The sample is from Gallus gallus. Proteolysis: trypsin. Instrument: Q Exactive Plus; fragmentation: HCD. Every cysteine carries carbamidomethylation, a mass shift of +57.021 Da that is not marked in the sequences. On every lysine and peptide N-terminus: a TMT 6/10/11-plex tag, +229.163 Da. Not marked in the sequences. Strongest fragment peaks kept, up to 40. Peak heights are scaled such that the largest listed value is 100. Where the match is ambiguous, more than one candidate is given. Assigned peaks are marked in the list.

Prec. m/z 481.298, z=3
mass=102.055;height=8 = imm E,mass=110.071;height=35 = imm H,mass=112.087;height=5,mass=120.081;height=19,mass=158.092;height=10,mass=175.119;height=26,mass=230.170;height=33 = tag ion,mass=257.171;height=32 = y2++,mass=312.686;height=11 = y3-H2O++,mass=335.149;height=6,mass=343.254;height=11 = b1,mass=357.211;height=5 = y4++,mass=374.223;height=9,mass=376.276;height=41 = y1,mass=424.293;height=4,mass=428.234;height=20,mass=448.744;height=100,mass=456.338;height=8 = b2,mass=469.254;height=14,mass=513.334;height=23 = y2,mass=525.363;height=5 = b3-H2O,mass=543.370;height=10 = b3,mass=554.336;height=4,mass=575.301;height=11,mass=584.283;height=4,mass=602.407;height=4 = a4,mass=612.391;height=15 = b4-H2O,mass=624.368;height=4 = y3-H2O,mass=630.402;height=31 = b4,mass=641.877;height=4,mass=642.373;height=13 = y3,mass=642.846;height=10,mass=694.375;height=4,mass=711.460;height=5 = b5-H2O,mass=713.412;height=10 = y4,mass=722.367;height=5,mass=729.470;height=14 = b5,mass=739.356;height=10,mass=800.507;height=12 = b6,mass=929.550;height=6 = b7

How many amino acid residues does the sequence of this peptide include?
Its length is 9 residues.

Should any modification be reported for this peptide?
No, there is none to report.

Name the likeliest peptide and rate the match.
LISSVAEHK (99%)

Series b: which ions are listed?
b1, b2, b3, b4, b5, b6 and b7.

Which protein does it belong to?
Supervillin (SVIL, A0A8V0XIG3), residues 1431 to 1439.

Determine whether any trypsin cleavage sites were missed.
None.

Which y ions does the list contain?
y1, y2, y3 and y4.